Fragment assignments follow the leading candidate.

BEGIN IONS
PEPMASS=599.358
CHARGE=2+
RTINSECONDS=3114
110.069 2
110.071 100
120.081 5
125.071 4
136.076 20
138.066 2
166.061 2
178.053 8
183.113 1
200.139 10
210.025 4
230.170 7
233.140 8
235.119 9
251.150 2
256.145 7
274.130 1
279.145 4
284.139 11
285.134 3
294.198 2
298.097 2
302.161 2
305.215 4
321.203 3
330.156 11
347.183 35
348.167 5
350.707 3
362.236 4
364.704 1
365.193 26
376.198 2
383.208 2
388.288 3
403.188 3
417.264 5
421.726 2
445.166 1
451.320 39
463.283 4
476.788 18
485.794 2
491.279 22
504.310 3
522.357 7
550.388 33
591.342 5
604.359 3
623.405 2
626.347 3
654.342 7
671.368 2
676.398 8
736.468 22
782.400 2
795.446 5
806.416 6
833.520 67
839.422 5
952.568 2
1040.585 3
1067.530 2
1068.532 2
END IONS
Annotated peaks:
  110.071 imm. H
  200.139 a2
  235.119 int. HP
  251.150 int. IH
  256.145 int. PW-CO
  284.139 int. PW
  305.215 whole tag
  347.183 b3-H2O
  348.167 b3-NH3
  365.193 b3
  383.208 int. PWV
  417.264 y4++
  451.320 y1
  485.794 y5++
  550.388 y2
  736.468 y3
  833.520 y4
Ranked matches: {"NIHPWVK[TMTpro]": "98%"}
Formula: C51[13C]7H89N13[15N]2O12 | Monoisotopic mass: 1196.6991 Da | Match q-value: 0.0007 | From protein: Carbamoyl-phosphate synthase [ammonia], mitochondrial (Cps1, Q8C196) | Residues: 936-942 | Taxon: Mus musculus | Precursor neutral mass: 1196.701 Da | Order not fixed by the main ion series: N1-I2

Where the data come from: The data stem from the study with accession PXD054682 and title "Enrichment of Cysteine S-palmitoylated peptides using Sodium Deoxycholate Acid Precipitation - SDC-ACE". The study covers Acyrthosiphon pisum and Mus musculus. Conditions of this sample: material: tissue membrane protein fraction (pooled TMT mix of six tissues); tmt channels: kidney, heart, brain, liver, brown adipose tissue, white adipose tissue (2 replicates each), tissue mixture; extract: SDC-ACE enriched de-palmitoylated peptides; method: TMTpro labelling, high pH RP fractionation, Orbitrap Exploris 480, HCD; fraction: high pH fraction 05. Digested with trypsin. The spectra were recorded with HCD fragmentation.